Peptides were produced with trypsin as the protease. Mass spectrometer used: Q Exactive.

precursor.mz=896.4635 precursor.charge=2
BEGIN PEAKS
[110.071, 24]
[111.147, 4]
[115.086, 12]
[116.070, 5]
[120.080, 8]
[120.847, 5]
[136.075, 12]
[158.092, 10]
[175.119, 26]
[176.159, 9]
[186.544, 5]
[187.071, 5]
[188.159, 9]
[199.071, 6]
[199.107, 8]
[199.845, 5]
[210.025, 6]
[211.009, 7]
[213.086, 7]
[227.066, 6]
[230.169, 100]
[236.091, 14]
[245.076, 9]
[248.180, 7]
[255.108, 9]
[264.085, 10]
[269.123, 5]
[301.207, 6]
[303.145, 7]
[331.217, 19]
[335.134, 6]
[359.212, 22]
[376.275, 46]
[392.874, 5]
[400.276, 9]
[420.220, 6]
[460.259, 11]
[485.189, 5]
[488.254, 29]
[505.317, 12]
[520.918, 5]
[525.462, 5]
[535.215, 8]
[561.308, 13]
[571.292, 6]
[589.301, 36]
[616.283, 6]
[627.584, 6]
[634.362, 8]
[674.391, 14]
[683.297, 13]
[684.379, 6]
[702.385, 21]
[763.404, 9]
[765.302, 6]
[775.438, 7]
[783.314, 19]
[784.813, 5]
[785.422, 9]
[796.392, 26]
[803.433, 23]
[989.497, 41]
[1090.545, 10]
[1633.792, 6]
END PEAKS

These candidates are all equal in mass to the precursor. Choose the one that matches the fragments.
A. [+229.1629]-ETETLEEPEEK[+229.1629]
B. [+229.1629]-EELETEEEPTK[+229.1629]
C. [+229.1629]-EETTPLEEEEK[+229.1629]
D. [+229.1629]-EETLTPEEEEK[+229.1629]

D fits best. Matches among the b and y ions: 8 for A, 3 for B, 7 for C and 11 for D.

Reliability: 99%
Ion assignments: 376.275: y1; 505.317: y2; 634.362: y3; 763.404: y4; 989.497: y6; 1090.545: y7; 359.212: b1; 488.254: b2; 589.301: b3; 702.385: b4; 803.433: b5; 571.292: b3-H2O; 684.379: b4-H2O; 785.422: b5-H2O; 331.217: a1; 460.259: a2; 561.308: a3; 674.391: a4; 775.438: a5; 485.189: int(PEEE); 230.169: tag ion